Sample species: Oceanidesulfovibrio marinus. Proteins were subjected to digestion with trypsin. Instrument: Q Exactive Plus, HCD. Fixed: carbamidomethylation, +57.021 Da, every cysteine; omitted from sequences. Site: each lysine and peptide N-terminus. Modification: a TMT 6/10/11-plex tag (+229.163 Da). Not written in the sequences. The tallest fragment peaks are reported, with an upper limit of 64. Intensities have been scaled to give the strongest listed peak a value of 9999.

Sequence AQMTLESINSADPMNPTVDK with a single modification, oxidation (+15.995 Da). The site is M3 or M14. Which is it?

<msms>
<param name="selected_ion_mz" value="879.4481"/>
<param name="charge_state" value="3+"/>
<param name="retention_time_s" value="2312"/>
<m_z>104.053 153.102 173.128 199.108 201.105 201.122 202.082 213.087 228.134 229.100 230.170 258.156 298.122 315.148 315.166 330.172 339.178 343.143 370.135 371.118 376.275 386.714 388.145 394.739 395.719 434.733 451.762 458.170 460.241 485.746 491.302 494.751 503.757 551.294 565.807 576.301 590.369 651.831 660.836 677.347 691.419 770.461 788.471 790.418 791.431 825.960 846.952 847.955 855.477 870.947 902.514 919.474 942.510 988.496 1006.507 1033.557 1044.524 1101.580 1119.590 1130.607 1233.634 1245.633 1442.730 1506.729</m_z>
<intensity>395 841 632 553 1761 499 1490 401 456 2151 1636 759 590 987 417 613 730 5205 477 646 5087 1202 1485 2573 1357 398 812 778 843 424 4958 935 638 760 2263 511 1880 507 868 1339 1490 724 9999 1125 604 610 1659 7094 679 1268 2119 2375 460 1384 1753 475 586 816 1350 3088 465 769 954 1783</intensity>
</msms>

It sits on M3: AQM[+15.9949]TLESINSADPMNPTVDK. A modification at M3 accounts for y8 2+ at 565.807, b6 at 919.474 and y8 at 1130.607, whereas one at M14 does not.

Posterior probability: 99%
Peak annotations:
| m/z | ion |
|---|---|
| 104.05 | imm. M |
| 173.13 | internal SI-CO |
| 199.11 | internal PT |
| 201.11 | internal PM-CO |
| 201.12 | internal SI |
| 202.08 | internal NS |
| 213.09 | internal DP |
| 228.13 | internal IN |
| 229.10 | internal PM |
| 230.17 | whole tag |
| 315.17 | internal SIN |
| 343.14 | internal PMN |
| 376.28 | y1 |
| 388.15 | internal NSAD |
| 394.74 | y5 2+ |
| 451.76 | y6 2+ |
| 458.17 | internal DPMN |
| 491.30 | y2 |
| 565.81 | y8 2+ |
| 576.30 | b3 |
| 590.37 | y3 |
| 677.35 | b4 |
| 691.42 | y4 |
| 770.46 | y5-H2O |
| 788.47 | y5 |
| 855.48 | b6-CH4SO |
| 902.51 | y6 |
| 919.47 | b6 |
| 942.51 | b7-CH4SO |
| 988.50 | b7-H2O |
| 1006.51 | b7 |
| 1033.56 | y7 |
| 1101.58 | b8-H2O |
| 1119.59 | b8 |
| 1130.61 | y8 |
| 1233.63 | b9 |
| 1245.63 | y9 |
| 1442.73 | b12-CH4SO |
| 1506.73 | b12 |